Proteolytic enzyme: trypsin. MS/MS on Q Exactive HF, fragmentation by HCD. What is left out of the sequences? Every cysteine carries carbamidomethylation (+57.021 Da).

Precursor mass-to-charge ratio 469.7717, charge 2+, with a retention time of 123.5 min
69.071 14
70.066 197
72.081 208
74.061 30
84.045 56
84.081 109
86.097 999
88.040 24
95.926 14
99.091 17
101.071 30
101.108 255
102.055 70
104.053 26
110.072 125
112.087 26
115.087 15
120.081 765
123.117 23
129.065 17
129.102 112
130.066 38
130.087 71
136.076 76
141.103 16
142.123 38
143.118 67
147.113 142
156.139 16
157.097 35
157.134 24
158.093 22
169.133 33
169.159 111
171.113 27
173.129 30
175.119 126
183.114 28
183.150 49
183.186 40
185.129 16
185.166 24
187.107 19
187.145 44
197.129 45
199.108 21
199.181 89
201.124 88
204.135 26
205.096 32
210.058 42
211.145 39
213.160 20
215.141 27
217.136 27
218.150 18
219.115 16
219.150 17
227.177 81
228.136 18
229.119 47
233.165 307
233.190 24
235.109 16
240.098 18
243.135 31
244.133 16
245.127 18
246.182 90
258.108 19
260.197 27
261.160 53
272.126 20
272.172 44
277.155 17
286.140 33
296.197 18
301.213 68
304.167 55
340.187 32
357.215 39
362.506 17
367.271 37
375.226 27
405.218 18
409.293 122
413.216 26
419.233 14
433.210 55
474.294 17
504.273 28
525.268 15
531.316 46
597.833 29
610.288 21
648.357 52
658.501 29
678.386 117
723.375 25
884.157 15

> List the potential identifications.
FLFGVEVK (very high)

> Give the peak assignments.
72.081 [immonium V], 84.045 [immonium E-18], 84.081 [immonium K-17], 86.097 [immonium L/I], 101.108 [immonium K], 102.055 [immonium E], 120.081 [immonium F], 129.102 [y1-18], 130.087 [y1-17], 147.113 [y1], 157.097 [GV internal], 201.124 [VE-28 internal], 205.096 [FG internal], 229.119 [VE internal], 233.165 [a2], 246.182 [y2], 261.160 [b2], 286.140 [GVE internal], 304.167 [FGV internal], 357.215 [y3-18], 375.226 [y3], 433.210 [FGVE internal], 474.294 [y4], 531.316 [y5], 678.386 [y6]

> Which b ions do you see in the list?
b2.

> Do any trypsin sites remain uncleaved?
Missed cleavages: none.

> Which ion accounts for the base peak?
The ion at m/z 86.097 is immonium L/I, corresponding to the immonium ion of leucine or isoleucine.